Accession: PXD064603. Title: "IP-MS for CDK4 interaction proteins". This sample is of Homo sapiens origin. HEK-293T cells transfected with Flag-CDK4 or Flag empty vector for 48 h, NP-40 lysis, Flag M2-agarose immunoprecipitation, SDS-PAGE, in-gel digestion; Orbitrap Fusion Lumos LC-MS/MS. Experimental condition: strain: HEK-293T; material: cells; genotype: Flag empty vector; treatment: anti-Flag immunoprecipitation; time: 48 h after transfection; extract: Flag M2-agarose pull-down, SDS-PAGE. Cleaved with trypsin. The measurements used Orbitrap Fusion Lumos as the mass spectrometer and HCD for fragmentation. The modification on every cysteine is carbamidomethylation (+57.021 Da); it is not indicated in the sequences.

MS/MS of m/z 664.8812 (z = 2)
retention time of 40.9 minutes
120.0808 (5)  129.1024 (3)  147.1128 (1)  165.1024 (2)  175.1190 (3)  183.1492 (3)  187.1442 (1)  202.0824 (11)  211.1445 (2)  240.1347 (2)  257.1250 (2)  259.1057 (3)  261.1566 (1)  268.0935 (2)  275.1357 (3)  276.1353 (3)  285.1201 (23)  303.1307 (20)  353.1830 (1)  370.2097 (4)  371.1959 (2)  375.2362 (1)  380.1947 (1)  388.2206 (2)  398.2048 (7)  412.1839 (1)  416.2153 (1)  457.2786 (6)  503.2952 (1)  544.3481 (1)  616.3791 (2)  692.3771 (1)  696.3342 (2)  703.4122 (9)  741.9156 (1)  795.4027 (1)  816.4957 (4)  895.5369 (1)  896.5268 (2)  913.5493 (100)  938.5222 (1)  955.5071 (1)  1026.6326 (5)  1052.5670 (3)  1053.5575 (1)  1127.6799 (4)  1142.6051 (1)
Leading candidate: SNTLPISLQSIR [high]
Modified residues: none | Elemental formula: C57H101N17O19 | Calculated mass: 1327.7460 Da | Precursor mass error: +1.4 ppm | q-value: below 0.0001 | Order not shown by the fragments: S1-N2, S10-I11
Peak assignments:
* 175.1190 = y1
* 183.1492 = internal LP-CO
* 202.0824 = b2
* 211.1445 = internal LP
* 275.1357 = a3
* 285.1201 = b3-H2O
* 303.1307 = b3
* 375.2362 = y3
* 388.2206 = a4
* 398.2048 = b4-H2O
* 416.2153 = b4
* 457.2786 = y8++
* 503.2952 = y4
* 616.3791 = y5
* 703.4122 = y6
* 816.4957 = y7
* 895.5369 = y8-H2O
* 896.5268 = y8-NH3
* 913.5493 = y8
* 1026.6326 = y9
* 1127.6799 = y10